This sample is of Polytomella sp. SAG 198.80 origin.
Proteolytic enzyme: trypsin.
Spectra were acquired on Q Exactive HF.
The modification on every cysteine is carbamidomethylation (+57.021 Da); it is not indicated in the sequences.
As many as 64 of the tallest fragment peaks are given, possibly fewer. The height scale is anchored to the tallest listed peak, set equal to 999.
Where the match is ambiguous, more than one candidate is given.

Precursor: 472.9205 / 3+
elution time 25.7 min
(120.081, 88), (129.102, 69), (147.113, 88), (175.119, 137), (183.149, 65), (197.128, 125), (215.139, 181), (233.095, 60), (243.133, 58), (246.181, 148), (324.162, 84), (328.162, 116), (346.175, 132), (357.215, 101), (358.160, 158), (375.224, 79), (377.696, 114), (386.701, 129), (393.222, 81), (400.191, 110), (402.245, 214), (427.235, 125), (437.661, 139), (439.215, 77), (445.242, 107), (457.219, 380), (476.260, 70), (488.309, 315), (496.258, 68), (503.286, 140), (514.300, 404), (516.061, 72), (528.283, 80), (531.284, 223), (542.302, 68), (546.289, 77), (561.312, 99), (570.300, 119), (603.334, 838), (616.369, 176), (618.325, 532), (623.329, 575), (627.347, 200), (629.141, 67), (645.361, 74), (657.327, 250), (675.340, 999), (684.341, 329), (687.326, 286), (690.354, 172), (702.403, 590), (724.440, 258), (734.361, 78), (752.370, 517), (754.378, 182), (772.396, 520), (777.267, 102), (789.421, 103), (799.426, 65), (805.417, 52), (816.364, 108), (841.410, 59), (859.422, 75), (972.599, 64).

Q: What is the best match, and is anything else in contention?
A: VPFTISPGSEQVR
Certainty: 99%
Alternative assignments: nothing close

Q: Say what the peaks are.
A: imm. F (120.081) | y1 (175.119) | b2 (197.128) | int. PFT (346.175) | y7-H2O++ (377.696) | y7++ (386.701) | y3 (402.245) | b4-H2O (427.235) | b4 (445.242) | y10-H2O++ (528.283) | y4 (531.284) | int. PFTIS (546.289) | y5 (618.325) | b6-H2O (627.347) | b6 (645.361) | y6-H2O (657.327) | y6 (675.340) | y7-H2O (754.378) | y7 (772.396) | b8 (799.426) | y8-H2O (841.410) | y8 (859.422)